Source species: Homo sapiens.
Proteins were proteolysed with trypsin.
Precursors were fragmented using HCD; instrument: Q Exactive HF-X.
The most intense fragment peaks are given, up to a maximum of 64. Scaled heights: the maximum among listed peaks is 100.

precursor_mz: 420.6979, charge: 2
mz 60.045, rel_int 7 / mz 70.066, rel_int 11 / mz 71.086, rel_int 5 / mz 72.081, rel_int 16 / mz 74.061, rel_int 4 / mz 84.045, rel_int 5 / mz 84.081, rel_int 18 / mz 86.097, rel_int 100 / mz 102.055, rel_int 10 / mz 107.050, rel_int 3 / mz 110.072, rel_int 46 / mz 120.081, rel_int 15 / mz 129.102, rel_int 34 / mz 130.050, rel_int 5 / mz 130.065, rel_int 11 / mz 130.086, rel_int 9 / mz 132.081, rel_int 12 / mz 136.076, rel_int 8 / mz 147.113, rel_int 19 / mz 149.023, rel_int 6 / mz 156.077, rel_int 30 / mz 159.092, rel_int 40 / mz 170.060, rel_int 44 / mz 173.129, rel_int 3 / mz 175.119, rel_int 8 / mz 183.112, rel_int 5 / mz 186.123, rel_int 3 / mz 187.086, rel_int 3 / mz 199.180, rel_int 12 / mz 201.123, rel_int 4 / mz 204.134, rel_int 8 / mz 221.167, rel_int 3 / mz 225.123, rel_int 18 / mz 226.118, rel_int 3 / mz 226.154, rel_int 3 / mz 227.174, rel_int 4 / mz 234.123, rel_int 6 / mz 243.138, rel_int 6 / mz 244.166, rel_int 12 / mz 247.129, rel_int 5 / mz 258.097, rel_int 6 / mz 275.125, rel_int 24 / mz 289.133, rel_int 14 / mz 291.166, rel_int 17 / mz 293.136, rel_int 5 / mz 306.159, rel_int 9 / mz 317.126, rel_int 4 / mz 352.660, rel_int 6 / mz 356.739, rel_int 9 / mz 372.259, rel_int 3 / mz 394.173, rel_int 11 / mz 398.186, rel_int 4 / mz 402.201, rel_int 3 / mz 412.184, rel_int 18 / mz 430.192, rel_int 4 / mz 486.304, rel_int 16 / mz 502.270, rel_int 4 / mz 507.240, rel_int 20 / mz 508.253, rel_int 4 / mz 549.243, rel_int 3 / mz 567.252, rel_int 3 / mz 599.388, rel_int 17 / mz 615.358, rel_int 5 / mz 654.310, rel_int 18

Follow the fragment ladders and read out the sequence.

The precursor ion (m/z 420.6979, charge 2+) has a neutral mass of 839.381 Da.

Start at 19.018 (water plus a proton) and follow the y series from the C-terminus:
y1 147.113: +128.095 = K
y2 204.134: +57.021 = G
y3 291.166: +87.032 = S
y5 507.240: +216.074 = possibly C + L/I, or D + T, or E + S
y6 654.310: +147.070 = F
Difference between MH+ and the last y ion: 186.08 = W

What the steps support is WF<216.074>SGK; they leave the rest open.

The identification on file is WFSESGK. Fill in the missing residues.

SE accounts for the 216.074 gap (calc. 216.075).
The peptide's calculated mass is 839.381 Da.

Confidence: 0.99
Peaks accounted for:
- 60.045: immonium S
- 84.045: immonium E-H2O
- 84.081: immonium K-NH3
- 102.055: immonium E
- 120.081: immonium F
- 129.102: y1-H2O
- 130.086: y1-NH3
- 147.113: y1
- 159.092: immonium W
- 186.123: y2-H2O
- 204.134: y2
- 291.166: y3
- 306.159: a2
- 402.201: y4-H2O
- 412.184: precursor-NH3^2
- 507.240: y5
- 654.310: y6